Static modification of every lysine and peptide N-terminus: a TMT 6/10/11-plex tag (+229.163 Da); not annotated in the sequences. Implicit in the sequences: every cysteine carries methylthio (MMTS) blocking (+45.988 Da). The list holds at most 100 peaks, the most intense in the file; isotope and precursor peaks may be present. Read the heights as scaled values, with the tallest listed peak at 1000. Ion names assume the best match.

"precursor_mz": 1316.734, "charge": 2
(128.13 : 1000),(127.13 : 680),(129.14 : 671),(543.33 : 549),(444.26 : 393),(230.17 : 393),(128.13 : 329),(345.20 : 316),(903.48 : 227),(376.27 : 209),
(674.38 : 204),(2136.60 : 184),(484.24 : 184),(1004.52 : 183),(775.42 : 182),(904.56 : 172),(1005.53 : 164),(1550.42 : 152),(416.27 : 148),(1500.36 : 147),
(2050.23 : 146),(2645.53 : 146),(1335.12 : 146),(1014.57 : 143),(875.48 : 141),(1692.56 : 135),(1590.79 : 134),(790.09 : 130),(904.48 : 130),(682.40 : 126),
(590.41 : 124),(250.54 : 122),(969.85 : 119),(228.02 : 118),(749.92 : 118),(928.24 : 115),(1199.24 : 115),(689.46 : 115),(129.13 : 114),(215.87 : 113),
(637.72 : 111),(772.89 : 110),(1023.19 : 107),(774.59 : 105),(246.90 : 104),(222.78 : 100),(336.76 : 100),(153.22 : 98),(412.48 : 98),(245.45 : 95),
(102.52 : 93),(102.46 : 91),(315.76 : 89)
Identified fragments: [(376.27, "y1"), (590.41, "y3"), (904.56, "y7"), (345.20, "b1"), (444.26, "b2"), (543.33, "b3"), (674.38, "b4"), (775.42, "b5"), (903.48, "b6"), (1004.52, "b7"), (416.27, "a2"), (875.48, "a6"), (484.24, "int. PASVE"), (230.17, "whole tag"), (127.13, "tag reporter"), (128.13, "tag reporter"), (128.13, "tag reporter"), (129.13, "tag reporter"), (129.14, "tag reporter"), (904.48, "b6 M+1"), (1005.53, "b7 M+1")]
Assignment: DVVMTQTPASVEAAVGGTVTIK, 0.99
PTMs: only the fixed ones | Formula: C109[13C]8H200N26[15N]2O37S | Explained intensity: 63% | Residues the ladder does not order: P8-V15, G16-V19, T20-I21

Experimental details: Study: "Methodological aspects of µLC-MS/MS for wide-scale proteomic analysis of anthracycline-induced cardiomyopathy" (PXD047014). The sample derives from Oryctolagus cuniculus. Sample conditions: strain: New Zealand White; material: left ventricular myocardium; tmt channels: daunorubicin-treated and saline control, 3 animals each. Proteolysis was carried out with trypsin. MS2 spectra: HCD, acquired on Q Exactive.